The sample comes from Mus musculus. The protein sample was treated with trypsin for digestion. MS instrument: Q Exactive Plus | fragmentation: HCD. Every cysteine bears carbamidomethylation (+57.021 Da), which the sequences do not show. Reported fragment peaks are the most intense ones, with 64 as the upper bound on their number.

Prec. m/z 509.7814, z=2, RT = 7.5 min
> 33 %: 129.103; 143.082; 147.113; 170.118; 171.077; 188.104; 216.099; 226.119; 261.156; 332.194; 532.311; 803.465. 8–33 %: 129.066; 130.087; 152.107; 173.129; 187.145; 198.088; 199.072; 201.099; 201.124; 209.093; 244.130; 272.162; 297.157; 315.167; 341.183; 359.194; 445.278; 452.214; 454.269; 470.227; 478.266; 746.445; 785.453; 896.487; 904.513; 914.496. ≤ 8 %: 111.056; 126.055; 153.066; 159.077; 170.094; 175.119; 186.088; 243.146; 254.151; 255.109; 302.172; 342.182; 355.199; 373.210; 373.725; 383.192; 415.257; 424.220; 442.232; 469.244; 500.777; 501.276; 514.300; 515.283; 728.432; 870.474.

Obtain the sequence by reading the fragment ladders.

The precursor at m/z 509.7814, charge 2+, has a neutral mass of 1017.548 Da.

From the C-terminus, the y series, with water plus one proton (19.018) as its origin:
y1 147.113: +128.095 = K
y2 261.156: +114.043 = N
y3 332.194: +71.038 = A
y4 445.278: +113.084 = L/I
y5 532.311: +87.033 = S
y? 746.445: +214.134 = a gap consistent with L/I + T
y? 803.465: +57.020 = G
y? 904.513: +101.048 = T
Gap between the last y ion and the whole peptide (MH+): 114.04 = N

From these steps alone: NTG<214.134>SLANK. Read L as L or I.

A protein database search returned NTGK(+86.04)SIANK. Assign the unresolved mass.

Gap 214.134 -> K(+86.04) (214.132)
Peptide mass: 1017.545 Da (calculated).

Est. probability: 90%
Peaks accounted for: 532.311 y5+; 803.465 y7+; 129.103 y1-H2O+; 188.104 a2+; 332.194 y3+; 261.156 y2+; 216.099 b2+; 147.113 y1+; 445.278 y4+; 272.162 internal GK(+86.04); 746.445 y6+; 359.194 internal GK(+86.04)S; 341.183 internal GK(+86.04)S-H2O; 244.130 b4++; 130.087 y1-NH3+; 201.124 internal SI; 470.227 b4-NH3+; 904.513 y8+; 173.129 internal SI-CO; 315.167 y3-NH3+; 199.072 b2-NH3+; 198.088 b2-H2O+; 785.453 y7-H2O+; 373.210 internal TGK(+86.04); 355.199 internal TGK(+86.04)-H2O; 501.276 p-H2O++ isotope; 186.088 internal AN; 469.244 b4-H2O+; 500.777 p-H2O++; 243.146 y2-H2O+; 415.257 internal K(+86.04)SI; 159.077 internal TG; 515.283 y5-NH3+; 255.109 b3-H2O+; 302.172 internal K(+86.04)S; 373.725 y6++; 728.432 y6-H2O+; 514.300 y5-H2O+